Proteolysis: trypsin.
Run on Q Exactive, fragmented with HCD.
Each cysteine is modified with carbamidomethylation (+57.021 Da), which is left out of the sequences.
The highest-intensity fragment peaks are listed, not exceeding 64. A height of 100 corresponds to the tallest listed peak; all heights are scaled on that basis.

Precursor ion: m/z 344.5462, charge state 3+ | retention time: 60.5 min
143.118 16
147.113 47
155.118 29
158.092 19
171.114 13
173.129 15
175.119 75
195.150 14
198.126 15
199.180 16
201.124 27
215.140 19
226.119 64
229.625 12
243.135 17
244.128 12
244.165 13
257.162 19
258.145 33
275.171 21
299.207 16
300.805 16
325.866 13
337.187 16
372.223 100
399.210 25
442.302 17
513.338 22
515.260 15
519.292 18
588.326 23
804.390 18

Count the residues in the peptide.
The peptide is 9 residues long.

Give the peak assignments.
ion	m/z
y1	147.11
y2	275.17
y3	372.22
y4	519.29
b4	442.30
b5	513.34
y2-H2O	257.16
y2-NH3	258.15

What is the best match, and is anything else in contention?
KTLVAFPQK
Reliability: 0.99

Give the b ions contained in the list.
b4 and b5.

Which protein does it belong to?
NADH:ubiquinone oxidoreductase subunit V3 (Ndufv3, G3V644), residues 108 to 116.